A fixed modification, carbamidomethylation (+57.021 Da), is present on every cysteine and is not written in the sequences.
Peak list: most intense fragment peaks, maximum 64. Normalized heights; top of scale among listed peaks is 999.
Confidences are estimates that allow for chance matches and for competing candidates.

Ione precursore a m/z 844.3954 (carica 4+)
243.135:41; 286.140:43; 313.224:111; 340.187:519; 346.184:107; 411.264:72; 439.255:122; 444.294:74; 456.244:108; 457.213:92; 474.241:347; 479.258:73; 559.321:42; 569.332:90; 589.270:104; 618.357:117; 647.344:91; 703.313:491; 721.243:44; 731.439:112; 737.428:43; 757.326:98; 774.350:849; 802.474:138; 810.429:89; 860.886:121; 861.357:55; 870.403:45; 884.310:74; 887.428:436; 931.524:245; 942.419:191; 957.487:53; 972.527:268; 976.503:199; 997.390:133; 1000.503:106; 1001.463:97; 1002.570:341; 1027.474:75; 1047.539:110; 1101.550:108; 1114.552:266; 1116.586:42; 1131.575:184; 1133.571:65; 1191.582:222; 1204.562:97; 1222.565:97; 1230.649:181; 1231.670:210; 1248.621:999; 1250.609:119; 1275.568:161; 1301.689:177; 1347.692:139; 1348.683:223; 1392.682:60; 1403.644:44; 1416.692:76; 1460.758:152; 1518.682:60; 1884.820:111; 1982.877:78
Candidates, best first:
- AVGIDLGTTFSCVAVYSN(deam)DKCDIIANDQGNR, 95%
Mods: deamidation on N18; Formula: C141H224N40O52S2; Explained intensity: 39%; Bonds covered: 17 of 30; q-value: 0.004; Source protein: Hsp70-like protein (BJF96_g302, A0A2J8E5I6); Location: 7-37; Neutral mass: 3373.552 Da
Peak assignments: 286.140 (GID internal), 346.184 (y3), 456.244 (b5), 457.213 (y4-NH3), 474.241 (y4), 569.332 (b6), 589.270 (y5), 703.313 (y6), 757.326 (y7-NH3), 774.350 (y7), 810.429 (b9-H2O), 860.886 (y15++), 870.403 (y8-NH3), 887.428 (y8), 942.419 (y16++), 957.487 (b10-H2O), 1000.503 (y9), 1027.474 (y18++), 1204.562 (b12-H2O), 1222.565 (b12), 1275.568 (y11), 1392.682 (b14), 1403.644 (y12), 1518.682 (y13), 1982.877 (y17)

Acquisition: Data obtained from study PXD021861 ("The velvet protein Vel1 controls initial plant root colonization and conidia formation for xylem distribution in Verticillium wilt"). Taxonomy: Verticillium dahliae JR2. Recorded for this sample: strain: JR2; material: mycelium; medium: potato dextrose medium; time: 72 h growth; extract: GFP-Trap affinity pull-down. Digestion enzyme: trypsin. Which instrument? Q Exactive HF. Fragment peaks have been charge-reduced to 1+ wherever their charge could be determined.